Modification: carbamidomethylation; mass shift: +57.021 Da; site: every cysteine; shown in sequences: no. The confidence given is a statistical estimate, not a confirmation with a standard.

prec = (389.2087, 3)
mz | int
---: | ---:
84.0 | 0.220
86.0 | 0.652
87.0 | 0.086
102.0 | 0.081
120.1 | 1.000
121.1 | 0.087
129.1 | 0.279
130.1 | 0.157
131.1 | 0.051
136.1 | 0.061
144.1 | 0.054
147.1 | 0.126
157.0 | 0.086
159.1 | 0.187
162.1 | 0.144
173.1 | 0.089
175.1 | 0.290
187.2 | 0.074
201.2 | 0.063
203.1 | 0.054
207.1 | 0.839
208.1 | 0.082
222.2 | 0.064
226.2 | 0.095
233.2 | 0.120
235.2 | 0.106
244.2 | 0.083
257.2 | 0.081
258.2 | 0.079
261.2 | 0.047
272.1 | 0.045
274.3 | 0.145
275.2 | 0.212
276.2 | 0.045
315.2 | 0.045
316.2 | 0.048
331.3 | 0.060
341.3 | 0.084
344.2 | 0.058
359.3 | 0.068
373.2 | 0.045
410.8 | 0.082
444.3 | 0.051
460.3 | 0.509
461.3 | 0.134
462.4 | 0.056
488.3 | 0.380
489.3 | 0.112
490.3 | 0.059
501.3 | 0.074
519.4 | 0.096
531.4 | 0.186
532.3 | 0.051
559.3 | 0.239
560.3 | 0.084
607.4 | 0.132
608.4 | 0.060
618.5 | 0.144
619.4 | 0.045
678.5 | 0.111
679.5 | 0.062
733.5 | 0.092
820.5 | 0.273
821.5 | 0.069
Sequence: RTTEAFWVR - 0.99
Mods: none
Chemical formula: C53H80N16O14
Error: +0.2 ppm
Matched intensity: 41%
Organism: Toxoplasma gondii
Observed mass: 1164.604 Da
Stretches of unproven order: R1-T3
Matched peaks:
ion	m/z
immonium F	120.1
a1	129.1
immonium W	159.1
y1	175.1
y2	274.3
b3-H2O	341.3
b3	359.3
y3	460.3
y3 isotope	461.3
b4	488.3
b4 isotope	489.3
b5	559.3
b5 isotope	560.3
y4	607.4
y4 isotope	608.4
y5	678.5
y5 isotope	679.5

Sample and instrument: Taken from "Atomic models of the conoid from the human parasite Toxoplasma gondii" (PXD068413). Sample source (organism): Toxoplasma gondii. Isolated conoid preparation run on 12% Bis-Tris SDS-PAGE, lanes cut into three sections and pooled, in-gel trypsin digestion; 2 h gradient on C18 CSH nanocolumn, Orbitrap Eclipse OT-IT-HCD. Proteolytic enzyme: trypsin. Measurements were performed with Orbitrap Eclipse as the instrument. Low-resolution MS/MS; allow 0.5 m/z on fragment masses.